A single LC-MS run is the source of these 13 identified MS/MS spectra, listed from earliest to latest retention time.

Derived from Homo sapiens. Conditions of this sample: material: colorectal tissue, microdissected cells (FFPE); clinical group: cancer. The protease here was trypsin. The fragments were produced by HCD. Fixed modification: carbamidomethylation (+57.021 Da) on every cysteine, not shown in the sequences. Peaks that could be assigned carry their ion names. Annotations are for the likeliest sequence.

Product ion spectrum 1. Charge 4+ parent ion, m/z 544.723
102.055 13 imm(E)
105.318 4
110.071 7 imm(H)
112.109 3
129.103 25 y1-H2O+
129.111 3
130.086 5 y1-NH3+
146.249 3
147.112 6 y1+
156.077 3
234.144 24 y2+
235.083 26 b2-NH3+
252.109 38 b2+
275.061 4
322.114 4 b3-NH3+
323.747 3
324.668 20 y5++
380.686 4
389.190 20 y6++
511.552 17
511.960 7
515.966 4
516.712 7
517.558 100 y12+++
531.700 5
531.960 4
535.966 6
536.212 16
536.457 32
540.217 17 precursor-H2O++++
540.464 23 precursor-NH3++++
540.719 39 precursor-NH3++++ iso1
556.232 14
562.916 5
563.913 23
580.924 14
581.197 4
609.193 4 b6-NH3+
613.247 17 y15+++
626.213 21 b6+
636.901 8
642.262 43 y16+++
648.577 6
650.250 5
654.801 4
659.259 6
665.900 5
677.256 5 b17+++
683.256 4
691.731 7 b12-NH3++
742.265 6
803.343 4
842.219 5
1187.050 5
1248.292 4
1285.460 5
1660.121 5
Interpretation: NHSGN(deam)DERDEEDEERESK
Confidence: good
Organism: Homo sapiens
Order taken from the database: N1-H2, G4-D6, E7-D12, E14-E16

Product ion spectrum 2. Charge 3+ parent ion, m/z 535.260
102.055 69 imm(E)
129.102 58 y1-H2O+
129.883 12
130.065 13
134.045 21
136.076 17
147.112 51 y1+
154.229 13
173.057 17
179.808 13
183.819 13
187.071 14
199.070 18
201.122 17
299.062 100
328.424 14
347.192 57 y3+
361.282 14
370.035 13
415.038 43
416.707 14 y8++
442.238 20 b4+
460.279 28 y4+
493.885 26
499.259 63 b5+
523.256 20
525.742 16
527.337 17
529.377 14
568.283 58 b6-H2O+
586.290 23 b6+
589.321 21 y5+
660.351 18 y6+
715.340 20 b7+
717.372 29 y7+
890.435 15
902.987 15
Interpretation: RGIN(deam)GSEGDGAEIAEK
Confidence: firm
Organism: Homo sapiens
Order taken from the database: R1-N4, A14-E15

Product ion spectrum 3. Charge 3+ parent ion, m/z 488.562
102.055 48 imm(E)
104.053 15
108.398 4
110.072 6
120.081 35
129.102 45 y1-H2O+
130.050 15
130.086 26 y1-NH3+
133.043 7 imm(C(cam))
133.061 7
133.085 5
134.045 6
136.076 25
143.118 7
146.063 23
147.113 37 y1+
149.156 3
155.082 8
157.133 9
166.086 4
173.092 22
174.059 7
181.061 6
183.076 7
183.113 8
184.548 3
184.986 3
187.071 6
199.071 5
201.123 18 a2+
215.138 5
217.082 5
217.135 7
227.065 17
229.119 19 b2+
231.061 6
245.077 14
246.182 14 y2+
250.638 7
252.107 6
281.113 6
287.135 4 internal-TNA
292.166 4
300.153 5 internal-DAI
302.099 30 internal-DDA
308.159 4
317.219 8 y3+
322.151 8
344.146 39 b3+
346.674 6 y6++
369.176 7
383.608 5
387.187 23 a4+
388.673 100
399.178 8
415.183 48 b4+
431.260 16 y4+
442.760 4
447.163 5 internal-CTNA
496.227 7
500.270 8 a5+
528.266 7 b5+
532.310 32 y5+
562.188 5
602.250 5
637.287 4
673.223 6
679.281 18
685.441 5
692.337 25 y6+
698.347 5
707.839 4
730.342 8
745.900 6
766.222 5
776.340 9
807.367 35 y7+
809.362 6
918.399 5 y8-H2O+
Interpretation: LDDAIEDCTNAVK
Confidence: firm
Organism: Homo sapiens
Order taken from the database: L1-D2

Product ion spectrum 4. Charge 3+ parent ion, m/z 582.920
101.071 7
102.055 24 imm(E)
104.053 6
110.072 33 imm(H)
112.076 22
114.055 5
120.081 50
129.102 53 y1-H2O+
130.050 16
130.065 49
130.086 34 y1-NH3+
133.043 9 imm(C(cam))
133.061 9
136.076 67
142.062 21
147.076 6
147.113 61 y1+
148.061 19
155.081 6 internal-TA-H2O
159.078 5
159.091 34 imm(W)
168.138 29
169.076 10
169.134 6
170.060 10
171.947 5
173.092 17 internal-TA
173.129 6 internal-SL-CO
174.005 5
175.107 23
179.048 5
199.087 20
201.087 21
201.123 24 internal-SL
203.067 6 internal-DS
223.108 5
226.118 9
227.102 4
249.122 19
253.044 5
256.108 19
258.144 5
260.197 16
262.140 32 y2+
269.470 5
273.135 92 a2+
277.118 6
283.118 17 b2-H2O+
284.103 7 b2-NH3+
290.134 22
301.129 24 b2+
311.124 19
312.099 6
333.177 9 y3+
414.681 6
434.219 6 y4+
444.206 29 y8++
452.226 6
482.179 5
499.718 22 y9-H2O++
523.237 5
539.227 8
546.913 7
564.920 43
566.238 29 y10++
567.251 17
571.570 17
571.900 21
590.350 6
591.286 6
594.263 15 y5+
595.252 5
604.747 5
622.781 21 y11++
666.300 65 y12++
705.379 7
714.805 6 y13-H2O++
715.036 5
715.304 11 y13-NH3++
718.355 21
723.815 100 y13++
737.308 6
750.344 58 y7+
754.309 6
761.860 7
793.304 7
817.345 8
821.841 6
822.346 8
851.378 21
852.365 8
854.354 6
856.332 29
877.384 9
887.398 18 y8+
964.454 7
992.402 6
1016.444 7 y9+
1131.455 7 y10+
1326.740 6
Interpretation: NWDSLDEHGVCTADK
Confidence: firm
Organism: Homo sapiens
Order taken from the database: N1-W2, G9-V10

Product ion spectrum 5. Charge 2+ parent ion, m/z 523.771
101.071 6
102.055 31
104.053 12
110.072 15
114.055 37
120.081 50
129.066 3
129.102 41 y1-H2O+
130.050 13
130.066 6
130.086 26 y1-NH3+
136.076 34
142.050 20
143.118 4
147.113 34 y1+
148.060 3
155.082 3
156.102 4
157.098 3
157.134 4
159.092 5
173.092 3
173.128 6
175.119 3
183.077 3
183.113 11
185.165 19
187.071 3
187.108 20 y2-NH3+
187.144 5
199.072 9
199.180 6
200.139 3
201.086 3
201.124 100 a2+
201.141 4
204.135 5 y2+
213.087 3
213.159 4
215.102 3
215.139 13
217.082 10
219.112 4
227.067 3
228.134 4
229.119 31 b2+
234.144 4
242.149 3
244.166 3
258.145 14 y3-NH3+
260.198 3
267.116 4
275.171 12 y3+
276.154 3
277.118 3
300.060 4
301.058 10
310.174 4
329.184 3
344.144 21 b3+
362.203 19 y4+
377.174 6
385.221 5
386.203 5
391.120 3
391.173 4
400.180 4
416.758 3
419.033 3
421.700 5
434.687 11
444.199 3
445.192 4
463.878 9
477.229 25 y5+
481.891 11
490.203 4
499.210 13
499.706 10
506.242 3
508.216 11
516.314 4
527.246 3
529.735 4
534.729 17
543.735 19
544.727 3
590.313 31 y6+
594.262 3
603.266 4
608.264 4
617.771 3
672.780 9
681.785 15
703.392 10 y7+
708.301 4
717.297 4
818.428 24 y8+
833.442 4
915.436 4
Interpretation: DIDILN(deam)SAGK
Confidence: firm
Organism: Homo sapiens
Order taken from the database: D1-I2

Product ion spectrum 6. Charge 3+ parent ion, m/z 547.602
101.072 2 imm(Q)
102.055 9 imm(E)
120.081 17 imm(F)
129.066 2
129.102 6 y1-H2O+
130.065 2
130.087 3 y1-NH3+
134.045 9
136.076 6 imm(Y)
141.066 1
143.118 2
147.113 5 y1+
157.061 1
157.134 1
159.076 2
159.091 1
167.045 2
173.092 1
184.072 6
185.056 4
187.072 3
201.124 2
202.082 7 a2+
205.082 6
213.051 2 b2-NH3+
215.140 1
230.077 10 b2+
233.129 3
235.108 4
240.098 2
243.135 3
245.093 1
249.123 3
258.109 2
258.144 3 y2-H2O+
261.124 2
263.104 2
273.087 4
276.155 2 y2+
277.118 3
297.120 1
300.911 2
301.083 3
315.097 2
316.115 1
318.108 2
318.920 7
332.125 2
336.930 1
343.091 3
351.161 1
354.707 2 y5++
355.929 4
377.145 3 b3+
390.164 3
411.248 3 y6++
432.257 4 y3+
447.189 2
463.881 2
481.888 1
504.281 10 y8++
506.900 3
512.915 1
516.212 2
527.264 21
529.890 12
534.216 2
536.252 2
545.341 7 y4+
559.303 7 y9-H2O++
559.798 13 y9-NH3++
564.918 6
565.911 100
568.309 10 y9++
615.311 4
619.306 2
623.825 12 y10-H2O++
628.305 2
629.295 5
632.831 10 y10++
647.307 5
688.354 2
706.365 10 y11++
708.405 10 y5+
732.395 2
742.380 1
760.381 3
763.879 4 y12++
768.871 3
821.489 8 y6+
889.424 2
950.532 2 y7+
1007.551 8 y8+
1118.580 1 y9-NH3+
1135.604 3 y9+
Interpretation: NDFEQGELYLREK
Confidence: firm
Organism: Homo sapiens
Order taken from the database: none

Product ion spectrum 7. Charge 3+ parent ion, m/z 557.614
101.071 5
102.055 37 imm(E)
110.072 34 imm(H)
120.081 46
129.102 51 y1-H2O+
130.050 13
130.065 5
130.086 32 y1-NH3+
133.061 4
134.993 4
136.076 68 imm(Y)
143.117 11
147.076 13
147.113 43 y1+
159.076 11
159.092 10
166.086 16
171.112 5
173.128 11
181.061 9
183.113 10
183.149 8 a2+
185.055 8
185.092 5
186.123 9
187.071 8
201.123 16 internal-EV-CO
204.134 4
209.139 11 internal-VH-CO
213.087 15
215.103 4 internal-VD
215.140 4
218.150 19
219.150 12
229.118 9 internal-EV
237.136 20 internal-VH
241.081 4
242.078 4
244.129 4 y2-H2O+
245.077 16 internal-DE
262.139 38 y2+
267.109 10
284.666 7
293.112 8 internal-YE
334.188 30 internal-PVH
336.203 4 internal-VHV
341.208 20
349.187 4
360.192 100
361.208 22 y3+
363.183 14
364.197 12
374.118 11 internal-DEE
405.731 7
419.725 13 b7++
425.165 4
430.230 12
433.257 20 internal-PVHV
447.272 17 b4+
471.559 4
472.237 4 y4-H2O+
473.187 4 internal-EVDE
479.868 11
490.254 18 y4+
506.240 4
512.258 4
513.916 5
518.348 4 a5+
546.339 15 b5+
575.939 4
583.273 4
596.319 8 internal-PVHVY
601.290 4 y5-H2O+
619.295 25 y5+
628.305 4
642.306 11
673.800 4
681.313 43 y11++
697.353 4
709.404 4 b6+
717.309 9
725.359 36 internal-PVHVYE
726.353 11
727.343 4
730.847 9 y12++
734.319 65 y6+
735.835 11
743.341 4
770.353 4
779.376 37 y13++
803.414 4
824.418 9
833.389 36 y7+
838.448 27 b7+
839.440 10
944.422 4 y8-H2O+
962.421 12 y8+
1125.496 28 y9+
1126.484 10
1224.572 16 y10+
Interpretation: LPVHVYEVDEEVDK
Confidence: firm
Organism: Homo sapiens
Order taken from the database: none

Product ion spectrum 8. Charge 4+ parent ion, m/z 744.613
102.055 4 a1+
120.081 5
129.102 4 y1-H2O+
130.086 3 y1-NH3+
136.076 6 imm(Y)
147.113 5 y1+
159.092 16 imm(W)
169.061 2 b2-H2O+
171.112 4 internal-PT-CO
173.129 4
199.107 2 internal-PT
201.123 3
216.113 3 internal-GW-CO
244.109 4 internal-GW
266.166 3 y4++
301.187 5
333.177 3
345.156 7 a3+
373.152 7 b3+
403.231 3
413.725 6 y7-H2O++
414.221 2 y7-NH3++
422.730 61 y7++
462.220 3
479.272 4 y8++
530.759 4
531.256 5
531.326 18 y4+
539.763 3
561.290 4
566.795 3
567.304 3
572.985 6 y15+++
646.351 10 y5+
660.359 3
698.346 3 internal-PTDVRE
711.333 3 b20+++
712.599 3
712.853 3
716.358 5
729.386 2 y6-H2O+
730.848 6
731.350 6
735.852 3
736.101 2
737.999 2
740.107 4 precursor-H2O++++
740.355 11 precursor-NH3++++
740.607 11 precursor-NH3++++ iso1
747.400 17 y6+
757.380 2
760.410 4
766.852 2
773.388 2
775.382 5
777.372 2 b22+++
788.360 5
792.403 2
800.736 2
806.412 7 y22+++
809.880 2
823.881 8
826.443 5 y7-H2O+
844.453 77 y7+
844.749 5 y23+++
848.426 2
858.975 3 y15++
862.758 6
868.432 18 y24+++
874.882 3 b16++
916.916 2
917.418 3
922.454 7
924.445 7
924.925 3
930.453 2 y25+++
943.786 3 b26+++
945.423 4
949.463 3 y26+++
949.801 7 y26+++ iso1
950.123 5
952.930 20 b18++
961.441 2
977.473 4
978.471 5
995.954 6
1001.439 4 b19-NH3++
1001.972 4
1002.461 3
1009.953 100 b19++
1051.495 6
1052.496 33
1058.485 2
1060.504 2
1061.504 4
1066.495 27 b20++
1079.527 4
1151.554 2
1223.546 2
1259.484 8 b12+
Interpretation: (ac)-SGWADERGGEGDGRIYVGNLPTDVREK
Confidence: firm
Organism: Homo sapiens
Order taken from the database: E6-D12, G13-Y16, V17-G18, V24-E26
Further peaks fit a co-eluting peptide: YLRSVGDGETVEFDVVEGEK, charge 3, m/z 743.36; its peaks: y3+ (333.18) | y4+ (462.22) | y5+ (561.29) | y6+ (660.36) | y7+ (775.38) | b8+ (848.43) | y8+ (922.45) | b9+ (977.47) | y9+ (1051.50)

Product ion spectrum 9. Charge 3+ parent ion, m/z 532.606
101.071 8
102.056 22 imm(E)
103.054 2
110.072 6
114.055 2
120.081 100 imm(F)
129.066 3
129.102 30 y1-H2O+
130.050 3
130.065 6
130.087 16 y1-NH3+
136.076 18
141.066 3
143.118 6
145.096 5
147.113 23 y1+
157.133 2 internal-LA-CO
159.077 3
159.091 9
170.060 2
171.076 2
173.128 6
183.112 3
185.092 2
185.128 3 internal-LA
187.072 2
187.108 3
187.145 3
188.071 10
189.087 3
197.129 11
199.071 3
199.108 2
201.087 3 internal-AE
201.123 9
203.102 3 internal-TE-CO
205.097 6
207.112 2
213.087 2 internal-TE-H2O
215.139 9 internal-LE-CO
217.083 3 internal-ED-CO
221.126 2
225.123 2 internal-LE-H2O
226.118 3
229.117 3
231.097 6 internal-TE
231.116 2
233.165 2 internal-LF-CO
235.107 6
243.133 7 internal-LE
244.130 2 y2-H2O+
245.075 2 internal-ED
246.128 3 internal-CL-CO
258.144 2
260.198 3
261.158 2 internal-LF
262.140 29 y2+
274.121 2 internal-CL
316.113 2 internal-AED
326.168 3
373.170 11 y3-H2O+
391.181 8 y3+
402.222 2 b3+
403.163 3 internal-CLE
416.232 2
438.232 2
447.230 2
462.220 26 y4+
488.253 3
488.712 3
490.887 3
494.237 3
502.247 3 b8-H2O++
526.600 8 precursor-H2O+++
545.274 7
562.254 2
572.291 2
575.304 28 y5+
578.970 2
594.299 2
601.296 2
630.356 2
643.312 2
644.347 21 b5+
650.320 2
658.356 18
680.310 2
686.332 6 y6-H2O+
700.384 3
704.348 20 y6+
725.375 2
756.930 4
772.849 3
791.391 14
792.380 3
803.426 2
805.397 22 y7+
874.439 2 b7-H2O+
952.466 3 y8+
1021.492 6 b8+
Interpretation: KCLELFTELAEDK
Confidence: firm
Organism: Homo sapiens
Order taken from the database: K1-L3, E4-L5

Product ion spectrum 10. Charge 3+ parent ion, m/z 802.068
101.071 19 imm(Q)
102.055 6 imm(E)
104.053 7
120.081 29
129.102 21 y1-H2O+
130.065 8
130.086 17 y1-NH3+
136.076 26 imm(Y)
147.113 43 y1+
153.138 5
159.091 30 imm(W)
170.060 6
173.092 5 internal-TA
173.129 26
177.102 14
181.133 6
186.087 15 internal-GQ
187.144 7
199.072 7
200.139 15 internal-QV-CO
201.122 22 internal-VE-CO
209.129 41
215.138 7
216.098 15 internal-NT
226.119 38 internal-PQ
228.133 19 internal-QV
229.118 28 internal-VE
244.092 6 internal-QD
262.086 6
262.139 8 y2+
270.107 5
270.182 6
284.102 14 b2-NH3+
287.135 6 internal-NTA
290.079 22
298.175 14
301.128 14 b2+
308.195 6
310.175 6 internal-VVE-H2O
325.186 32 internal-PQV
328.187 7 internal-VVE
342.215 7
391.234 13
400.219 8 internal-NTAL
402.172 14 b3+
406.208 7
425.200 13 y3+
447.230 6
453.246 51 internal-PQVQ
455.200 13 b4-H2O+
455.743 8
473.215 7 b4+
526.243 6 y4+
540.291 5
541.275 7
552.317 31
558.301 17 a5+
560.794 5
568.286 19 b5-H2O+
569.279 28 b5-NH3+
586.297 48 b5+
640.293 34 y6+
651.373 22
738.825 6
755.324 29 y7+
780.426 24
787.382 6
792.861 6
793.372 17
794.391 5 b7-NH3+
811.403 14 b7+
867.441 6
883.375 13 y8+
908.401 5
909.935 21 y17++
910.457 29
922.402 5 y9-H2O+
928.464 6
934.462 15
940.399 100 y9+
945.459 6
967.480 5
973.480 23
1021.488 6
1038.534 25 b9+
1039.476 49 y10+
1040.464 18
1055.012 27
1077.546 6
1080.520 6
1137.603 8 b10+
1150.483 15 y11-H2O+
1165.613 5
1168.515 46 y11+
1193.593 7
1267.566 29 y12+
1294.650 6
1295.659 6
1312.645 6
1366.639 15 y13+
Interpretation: WNTALPQVQVVEVGQDGGTYDK
Confidence: firm
Organism: Homo sapiens
Order taken from the database: W1-N2, P6-Q7, V8-Q9

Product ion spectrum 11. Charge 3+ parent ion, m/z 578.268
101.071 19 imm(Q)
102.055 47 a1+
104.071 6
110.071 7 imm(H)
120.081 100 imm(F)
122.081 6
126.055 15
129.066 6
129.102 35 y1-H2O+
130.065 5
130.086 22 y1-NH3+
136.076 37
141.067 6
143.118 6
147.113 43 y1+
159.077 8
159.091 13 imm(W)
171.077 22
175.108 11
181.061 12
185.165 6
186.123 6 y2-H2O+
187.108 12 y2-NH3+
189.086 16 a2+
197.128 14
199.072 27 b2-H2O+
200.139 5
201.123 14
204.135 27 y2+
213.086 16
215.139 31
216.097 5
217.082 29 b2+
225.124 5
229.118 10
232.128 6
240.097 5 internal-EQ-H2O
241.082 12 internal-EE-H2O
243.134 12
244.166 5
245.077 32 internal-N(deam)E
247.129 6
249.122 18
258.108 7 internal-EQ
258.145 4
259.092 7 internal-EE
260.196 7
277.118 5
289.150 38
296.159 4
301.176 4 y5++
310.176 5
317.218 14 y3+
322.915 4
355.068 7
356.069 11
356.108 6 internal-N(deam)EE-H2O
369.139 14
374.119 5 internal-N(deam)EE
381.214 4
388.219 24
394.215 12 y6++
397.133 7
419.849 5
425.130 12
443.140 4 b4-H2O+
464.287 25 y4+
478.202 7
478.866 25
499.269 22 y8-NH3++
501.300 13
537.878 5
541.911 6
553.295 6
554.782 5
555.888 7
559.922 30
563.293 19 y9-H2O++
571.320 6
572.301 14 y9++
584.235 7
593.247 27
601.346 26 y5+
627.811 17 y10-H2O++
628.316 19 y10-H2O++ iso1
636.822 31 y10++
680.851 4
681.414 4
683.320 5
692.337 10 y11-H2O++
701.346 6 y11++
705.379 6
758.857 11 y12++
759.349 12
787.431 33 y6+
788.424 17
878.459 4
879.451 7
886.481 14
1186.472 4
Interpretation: ESN(deam)EEEQVWHFLGK
Confidence: firm
Organism: Homo sapiens
Order taken from the database: E1-S2, E6-V8

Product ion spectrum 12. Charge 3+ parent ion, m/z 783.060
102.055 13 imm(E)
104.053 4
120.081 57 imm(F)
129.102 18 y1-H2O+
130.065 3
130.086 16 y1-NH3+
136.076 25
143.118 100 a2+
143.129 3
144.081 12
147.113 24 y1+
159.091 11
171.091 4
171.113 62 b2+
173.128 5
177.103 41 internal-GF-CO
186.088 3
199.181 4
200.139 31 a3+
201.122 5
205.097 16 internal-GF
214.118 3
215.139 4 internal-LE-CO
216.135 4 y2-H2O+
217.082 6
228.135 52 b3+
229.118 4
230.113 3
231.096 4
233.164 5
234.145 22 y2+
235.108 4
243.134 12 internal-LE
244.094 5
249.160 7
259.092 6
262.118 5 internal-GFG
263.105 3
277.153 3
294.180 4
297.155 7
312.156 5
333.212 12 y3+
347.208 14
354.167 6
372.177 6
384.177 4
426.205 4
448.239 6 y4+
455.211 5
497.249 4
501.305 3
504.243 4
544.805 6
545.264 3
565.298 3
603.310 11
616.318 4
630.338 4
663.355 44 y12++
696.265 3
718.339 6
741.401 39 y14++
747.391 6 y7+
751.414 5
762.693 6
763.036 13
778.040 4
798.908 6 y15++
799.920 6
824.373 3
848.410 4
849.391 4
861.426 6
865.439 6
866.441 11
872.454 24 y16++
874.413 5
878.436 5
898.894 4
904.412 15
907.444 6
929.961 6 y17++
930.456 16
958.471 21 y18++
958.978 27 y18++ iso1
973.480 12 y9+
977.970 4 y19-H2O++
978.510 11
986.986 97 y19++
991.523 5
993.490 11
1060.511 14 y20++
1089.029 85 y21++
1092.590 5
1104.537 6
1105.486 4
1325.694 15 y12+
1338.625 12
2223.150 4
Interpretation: AVGFGGDFDGVPRVPEGLEDVSK
Confidence: firm
Organism: Homo sapiens
Order taken from the database: A1-V2, G10-V11, P12-V14, P15-E16, G17-E19

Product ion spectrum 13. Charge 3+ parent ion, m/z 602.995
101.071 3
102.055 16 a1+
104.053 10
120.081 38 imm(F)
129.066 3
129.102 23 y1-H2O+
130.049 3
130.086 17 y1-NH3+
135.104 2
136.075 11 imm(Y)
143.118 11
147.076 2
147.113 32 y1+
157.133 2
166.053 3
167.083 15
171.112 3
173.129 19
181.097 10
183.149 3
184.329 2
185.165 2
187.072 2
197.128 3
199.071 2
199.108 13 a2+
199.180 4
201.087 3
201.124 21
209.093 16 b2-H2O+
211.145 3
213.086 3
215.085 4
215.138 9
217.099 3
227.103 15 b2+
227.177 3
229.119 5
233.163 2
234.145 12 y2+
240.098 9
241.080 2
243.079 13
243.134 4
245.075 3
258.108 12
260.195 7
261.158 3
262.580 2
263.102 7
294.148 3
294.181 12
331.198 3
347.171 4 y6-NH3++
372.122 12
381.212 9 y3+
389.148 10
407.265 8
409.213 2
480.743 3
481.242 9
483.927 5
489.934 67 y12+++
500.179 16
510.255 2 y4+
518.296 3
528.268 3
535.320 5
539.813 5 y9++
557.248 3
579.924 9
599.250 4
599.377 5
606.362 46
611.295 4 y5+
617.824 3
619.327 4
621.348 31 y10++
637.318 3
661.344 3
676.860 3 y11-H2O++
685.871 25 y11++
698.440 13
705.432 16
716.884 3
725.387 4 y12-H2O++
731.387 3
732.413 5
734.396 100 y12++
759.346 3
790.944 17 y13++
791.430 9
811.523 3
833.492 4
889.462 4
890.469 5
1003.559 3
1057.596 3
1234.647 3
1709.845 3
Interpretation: EPLPEYVRLVTEFSK
Confidence: firm
Organism: Homo sapiens
Order taken from the database: E1-P2, V7-V10